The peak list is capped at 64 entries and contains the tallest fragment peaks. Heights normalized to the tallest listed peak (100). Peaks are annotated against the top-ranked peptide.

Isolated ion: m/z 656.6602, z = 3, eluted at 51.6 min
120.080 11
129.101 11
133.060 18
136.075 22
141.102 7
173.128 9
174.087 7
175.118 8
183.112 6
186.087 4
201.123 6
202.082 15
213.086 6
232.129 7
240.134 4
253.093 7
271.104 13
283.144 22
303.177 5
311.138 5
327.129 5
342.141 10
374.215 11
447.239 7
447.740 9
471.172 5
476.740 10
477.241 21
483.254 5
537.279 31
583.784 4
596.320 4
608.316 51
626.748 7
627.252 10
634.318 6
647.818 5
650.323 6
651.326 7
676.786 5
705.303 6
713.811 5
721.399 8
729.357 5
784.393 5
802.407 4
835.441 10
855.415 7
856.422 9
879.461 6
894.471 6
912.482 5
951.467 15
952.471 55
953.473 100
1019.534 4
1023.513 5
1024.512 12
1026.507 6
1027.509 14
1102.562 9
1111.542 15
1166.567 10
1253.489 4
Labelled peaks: 608.316 y_6; 537.279 y_5; 136.075 immonium Y; 374.215 y_4; 835.441 y_8; 1166.567 y_11; 1102.562 y_11-CH4SO; 721.399 y_7; 175.118 y_1; 141.102 a_2; 327.129 int(PDN); 303.177 y_3; 729.357 y_13++; 784.393 b_7-H2O; 583.784 y_11++; 802.407 b_7
Proposed peptide: APDNIKYPSM(ox)NLAYAAGR
Confidence: near certain, 99%
Precursor mass error: +0.8 ppm
Bonds covered: 9 of 17
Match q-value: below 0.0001
Protein: 1-deoxy-D-xylulose-5-phosphate reductoisomerase (KIW84_041834, A0A9D4XDR1)
Species: Pisum sativum
Observed mass: 1966.959 Da
Order not shown by the fragments: A1-I5, K6-Y7, P8-M10, A16-G17

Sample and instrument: The biological source of the sample is Lathyrus oleraceus. Sample details: material: chloroplast membrane fraction; extract: sucrose gradient membrane fraction, in-gel tryptic digest. The proteins were cleaved with trypsin. Data were collected on Orbitrap Eclipse.